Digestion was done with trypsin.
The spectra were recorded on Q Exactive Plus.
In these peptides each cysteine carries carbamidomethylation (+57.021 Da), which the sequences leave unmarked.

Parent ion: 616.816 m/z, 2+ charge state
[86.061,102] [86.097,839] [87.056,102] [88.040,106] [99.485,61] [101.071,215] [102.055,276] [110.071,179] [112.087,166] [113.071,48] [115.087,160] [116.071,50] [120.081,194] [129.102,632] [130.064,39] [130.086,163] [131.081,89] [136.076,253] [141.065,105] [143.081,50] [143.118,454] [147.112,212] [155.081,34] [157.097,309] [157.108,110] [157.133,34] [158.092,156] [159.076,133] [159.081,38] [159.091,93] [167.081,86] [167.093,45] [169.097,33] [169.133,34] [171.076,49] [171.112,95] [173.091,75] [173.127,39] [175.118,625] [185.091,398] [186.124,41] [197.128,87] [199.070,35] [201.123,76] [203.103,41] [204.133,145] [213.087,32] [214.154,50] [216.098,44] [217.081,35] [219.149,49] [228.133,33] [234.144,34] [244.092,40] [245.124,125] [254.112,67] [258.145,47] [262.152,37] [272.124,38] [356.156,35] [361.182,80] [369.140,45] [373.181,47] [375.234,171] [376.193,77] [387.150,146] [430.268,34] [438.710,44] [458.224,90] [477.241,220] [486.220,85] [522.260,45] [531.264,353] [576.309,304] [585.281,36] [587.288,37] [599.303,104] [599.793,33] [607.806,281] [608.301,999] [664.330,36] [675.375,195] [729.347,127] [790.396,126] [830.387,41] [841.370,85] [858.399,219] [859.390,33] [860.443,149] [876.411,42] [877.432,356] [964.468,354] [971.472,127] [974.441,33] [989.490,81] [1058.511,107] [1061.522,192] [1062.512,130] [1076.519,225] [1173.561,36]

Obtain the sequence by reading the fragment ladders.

Charge 2+ and m/z 616.816 put the neutral mass of the precursor at 1231.617 Da.

y ladder from the C-terminus, baseline water + proton = 19.018:
y1 175.118: +156.100 = R
y2 262.152: +87.034 = S
y3 375.234: +113.082 = L/I
y? 860.443: +485.209 = a gap, left open
y? 989.490: +129.047 = E
y? 1076.519: +87.029 = S
From the last y ion to the intact peptide (MH+): 156.11 = R

In the b series, reading runs from the N-terminus and begins at a proton (1.007):
b? 373.181: +372.174 = a gap consistent with W + W
b? 729.347: +356.166 = a gap, left open
b? 858.399: +129.052 = E
b? 971.472: +113.073 = L/I
b? 1058.511: +87.039 = S
Step from the last b ion to MH+ less water: 156.10 = R

Sequence with mass gaps: RSE[gap 356.166]ELSR. Read L as L or I.

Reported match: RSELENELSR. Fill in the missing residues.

356.166 Da is LEN, whose residues add up to 356.170.
Total: 1231.616 Da calculated, 1231.617 Da from the precursor.

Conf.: 99%
Identified fragments:
immonium L/I	86.097
immonium N	87.056
immonium E	102.055
immonium R-17	112.087
y1-18	157.108
y1-17	158.092
y1	175.118
y2-17	245.124
y2	262.152
b3-17	356.156
b3	373.181
y3	375.234
b8-18(2+)	477.241
int ELEN	486.220
p-18(2+)	607.806
p-17(2+)	608.301
b6	729.347
b7-17	841.370
b7	858.399
y7	860.443
b8	971.472
y8	989.490
b9	1058.511
y9	1076.519